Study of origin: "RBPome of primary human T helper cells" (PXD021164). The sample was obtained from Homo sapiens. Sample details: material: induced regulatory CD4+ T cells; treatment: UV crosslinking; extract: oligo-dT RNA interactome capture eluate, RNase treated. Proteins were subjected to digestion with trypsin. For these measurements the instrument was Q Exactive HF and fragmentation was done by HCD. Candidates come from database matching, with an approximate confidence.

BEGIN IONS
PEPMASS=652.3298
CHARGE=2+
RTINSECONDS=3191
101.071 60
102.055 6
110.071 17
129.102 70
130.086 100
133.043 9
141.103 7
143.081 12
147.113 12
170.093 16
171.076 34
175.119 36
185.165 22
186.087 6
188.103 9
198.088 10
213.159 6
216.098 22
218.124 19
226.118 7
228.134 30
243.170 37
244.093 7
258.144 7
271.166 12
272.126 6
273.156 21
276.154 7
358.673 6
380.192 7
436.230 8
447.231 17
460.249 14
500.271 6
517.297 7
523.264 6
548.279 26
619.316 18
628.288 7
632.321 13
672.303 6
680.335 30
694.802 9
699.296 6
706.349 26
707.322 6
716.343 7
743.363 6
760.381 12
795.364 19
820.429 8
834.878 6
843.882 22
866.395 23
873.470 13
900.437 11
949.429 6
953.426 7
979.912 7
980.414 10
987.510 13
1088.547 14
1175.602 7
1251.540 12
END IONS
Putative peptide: [Carbamidomethyl]-ASTNLQDQLEK (85%)
Molecular formula: C53H90N16O22 | Precursor error: +2.7 ppm | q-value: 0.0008 | From protein: Double-stranded RNA-binding protein Staufen homolog 2 (STAU2, Q9NUL3) | Protein positions: 377-387 | Taxon: Homo sapiens | Residues whose order the peaks leave open: Q8-L9
Peak assignments: y1 147.113 | y2 276.154 | y4 517.297 | y5 632.321 | y6 760.381 | y7 873.470 | y8 987.510 | y9 1088.547 | y10 1175.602 | b2 216.098 | y1-H2O 129.102 | y1-NH3 130.086 | y2-H2O 258.144 | y4-NH3 500.271 | y6-NH3 743.363 | b2-H2O 198.088 | a1 101.071 | a2 188.103 | imm. E 102.055